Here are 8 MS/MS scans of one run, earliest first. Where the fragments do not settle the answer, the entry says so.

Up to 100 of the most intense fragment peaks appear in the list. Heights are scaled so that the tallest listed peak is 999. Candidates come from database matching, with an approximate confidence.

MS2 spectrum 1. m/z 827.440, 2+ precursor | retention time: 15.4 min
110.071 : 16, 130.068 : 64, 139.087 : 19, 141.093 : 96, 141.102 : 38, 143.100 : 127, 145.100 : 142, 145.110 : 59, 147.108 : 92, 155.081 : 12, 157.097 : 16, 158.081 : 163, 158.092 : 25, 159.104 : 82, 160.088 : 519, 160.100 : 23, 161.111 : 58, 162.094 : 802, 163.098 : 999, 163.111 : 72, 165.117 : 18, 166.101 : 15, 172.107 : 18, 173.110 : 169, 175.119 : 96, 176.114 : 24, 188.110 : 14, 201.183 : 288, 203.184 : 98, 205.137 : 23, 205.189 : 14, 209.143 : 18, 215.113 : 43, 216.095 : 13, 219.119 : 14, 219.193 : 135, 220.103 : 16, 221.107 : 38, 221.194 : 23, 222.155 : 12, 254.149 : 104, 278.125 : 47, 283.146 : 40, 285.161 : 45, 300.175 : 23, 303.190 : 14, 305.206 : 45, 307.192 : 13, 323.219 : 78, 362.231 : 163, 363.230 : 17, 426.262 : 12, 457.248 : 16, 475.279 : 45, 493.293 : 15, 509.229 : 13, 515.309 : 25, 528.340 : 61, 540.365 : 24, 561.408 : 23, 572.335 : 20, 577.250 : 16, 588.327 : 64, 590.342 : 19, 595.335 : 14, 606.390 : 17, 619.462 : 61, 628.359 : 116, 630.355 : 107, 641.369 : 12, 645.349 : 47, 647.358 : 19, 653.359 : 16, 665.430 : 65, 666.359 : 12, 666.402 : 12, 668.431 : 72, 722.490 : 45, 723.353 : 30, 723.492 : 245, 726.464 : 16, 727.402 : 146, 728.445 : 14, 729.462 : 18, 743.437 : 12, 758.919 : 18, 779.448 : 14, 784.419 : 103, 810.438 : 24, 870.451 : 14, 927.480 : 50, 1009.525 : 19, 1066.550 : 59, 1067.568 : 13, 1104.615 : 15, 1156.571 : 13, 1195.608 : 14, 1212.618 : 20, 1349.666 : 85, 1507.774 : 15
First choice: not identified
Observed mass: 1652.865 Da

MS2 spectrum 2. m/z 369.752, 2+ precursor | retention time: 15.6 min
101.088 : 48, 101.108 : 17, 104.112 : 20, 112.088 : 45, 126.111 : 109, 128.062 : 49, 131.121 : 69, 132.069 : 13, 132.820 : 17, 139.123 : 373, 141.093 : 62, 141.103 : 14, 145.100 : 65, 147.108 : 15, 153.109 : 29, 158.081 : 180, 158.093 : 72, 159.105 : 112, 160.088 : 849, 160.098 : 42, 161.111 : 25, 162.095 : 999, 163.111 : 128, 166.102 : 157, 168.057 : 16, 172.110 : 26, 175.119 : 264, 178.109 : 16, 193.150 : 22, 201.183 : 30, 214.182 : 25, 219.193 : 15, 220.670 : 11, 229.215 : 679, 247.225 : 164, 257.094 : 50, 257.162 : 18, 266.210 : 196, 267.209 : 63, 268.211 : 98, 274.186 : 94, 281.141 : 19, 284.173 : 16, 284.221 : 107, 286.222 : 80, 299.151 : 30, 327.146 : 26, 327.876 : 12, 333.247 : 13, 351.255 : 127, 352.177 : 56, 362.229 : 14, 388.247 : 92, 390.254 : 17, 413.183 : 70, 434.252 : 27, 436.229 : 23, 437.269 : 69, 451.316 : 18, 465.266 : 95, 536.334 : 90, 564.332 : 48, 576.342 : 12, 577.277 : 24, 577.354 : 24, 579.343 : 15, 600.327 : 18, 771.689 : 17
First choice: unidentified
Observed mass: 737.489 Da

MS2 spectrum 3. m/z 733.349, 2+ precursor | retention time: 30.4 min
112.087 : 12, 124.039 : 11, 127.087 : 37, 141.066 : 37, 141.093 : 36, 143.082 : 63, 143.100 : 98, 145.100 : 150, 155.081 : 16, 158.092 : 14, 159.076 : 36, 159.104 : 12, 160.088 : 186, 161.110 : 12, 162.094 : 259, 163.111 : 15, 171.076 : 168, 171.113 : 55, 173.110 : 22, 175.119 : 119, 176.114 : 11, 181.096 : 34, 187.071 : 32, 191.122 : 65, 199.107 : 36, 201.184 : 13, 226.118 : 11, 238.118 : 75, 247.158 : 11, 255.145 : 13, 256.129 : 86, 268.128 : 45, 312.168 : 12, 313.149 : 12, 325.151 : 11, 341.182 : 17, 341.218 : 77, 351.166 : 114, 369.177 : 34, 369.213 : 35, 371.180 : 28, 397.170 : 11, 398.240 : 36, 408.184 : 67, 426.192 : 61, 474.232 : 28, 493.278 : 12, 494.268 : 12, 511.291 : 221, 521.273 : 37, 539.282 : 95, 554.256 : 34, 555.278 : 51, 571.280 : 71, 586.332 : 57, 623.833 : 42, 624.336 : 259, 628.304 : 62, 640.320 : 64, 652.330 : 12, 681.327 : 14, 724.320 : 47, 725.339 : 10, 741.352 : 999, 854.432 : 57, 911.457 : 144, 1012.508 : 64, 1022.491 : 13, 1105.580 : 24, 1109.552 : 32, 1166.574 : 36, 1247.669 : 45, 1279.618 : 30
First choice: no peptide assigned
Observed mass: 1464.683 Da

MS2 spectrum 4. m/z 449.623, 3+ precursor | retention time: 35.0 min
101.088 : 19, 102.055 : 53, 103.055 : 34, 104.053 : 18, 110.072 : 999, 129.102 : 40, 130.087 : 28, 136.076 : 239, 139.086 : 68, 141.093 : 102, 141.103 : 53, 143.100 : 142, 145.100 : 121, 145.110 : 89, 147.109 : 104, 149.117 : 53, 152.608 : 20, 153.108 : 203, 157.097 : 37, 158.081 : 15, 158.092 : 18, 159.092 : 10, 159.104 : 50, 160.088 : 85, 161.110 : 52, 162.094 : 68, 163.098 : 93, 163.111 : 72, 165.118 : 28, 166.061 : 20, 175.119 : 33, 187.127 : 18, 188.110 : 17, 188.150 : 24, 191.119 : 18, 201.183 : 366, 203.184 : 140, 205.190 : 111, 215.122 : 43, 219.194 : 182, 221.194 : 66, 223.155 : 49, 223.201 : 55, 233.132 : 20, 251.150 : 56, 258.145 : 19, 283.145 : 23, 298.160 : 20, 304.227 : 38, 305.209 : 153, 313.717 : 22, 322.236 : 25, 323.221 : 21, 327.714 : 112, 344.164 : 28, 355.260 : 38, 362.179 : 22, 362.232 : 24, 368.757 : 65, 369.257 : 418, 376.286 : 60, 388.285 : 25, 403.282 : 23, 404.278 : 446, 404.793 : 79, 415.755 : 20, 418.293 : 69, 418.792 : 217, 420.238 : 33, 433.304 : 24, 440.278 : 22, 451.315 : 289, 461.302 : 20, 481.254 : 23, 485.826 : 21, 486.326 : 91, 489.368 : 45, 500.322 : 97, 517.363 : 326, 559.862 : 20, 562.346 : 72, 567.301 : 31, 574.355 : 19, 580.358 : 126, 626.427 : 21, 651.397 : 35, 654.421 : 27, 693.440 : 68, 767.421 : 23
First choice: unknown
Observed mass: 1345.847 Da

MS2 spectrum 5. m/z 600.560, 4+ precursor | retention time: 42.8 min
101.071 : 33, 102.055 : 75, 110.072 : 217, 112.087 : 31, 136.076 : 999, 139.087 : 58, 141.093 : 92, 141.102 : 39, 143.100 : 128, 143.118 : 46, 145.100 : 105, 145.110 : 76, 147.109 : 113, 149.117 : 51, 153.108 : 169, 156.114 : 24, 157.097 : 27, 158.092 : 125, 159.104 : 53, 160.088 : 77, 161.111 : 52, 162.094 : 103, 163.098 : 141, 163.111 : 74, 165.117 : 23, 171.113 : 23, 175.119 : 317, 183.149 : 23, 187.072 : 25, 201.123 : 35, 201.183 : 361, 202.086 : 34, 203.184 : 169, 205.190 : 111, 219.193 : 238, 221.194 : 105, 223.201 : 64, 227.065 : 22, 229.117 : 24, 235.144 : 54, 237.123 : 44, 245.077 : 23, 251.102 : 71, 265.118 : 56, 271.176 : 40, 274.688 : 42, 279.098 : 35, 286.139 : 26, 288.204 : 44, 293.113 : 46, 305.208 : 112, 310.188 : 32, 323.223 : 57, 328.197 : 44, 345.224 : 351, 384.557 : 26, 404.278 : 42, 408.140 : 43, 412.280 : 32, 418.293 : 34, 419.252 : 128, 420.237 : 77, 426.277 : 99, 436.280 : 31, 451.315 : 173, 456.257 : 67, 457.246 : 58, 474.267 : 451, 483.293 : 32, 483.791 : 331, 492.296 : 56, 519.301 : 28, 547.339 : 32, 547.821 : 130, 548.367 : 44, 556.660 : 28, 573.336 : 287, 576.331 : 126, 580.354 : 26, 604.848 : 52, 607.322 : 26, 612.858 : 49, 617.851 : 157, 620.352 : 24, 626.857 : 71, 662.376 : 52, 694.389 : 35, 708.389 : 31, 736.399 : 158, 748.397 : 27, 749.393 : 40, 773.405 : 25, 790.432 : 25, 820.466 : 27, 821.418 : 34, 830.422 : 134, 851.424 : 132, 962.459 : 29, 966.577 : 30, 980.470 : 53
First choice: not identified
Observed mass: 2398.211 Da
Several fragments fit a peptide of similar m/z: (itraq8)-NK(itraq8)DQGTYEDYVEGLR, charge 4, m/z 599.56; its peaks: 175.119 = y1, 288.204 = y2, 345.224 = y3, 474.267 = y4, 573.336 = y5, 736.399 = y6, 851.424 = y7, 966.577 = b3, 980.470 = y8

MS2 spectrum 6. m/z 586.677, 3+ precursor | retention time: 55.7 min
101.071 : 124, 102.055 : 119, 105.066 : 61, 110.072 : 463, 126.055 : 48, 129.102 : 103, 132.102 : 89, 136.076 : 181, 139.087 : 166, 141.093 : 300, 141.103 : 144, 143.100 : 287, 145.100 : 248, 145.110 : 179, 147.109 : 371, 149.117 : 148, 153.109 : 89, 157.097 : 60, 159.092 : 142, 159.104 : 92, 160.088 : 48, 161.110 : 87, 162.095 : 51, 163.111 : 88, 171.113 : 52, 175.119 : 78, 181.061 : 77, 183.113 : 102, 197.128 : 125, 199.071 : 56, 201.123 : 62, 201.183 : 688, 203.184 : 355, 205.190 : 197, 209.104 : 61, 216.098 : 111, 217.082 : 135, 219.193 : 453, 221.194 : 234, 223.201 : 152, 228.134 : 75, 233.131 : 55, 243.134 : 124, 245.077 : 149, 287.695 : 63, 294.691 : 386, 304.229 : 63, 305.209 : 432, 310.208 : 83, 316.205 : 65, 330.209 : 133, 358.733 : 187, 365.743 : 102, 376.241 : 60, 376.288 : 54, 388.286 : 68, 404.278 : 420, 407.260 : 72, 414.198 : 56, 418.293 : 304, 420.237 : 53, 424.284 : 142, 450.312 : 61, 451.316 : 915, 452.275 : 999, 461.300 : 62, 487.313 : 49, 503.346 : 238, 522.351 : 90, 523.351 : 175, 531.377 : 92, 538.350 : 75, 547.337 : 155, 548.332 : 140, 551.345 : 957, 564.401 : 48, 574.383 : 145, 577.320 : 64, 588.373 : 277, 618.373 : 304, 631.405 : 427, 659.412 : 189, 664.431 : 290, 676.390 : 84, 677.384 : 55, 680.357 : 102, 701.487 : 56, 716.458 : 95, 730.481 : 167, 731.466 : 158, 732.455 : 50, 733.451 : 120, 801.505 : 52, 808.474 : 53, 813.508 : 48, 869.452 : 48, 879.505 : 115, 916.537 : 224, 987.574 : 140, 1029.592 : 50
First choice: (itraq8)-FVLSQAK(itraq8)DEL
Reliability: 70%
Observed mass: 1757.009 Da
Peak annotations: 132.102 = y1, 808.474 = y4, 879.505 = y5, 452.275 = b1, 551.345 = b2, 664.431 = b3, 243.134 = y2-18, 733.451 = b4-18, 424.284 = a1, 523.351 = a2, 101.071 = immonium Q, 102.055 = immonium E
Probably mixed in: (itraq8)-VVAGVANALAHK(itraq8), charge 3, m/z 586.70; its peaks: 451.316 = y1, 503.346 = b2, 574.383 = b3, 588.373 = y2, 631.405 = b4, 659.412 = y3, 801.505 = b6

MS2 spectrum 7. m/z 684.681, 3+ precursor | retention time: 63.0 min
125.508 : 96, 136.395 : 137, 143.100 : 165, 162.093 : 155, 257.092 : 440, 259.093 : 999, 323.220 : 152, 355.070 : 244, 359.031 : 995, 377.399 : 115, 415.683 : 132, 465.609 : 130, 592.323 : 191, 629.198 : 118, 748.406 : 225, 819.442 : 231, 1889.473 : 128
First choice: no peptide assigned
Observed mass: 2051.021 Da

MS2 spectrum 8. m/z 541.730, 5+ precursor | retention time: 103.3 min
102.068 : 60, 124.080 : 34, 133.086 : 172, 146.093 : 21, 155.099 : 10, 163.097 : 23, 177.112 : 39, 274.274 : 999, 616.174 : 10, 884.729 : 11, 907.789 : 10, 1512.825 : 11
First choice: unidentified
Observed mass: 2703.614 Da

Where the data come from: Species: Homo sapiens. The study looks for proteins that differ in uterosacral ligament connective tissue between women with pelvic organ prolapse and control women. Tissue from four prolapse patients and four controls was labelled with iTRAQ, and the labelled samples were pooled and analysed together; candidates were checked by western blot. Digestion protease: trypsin. The mass spectrometer was Q Exactive.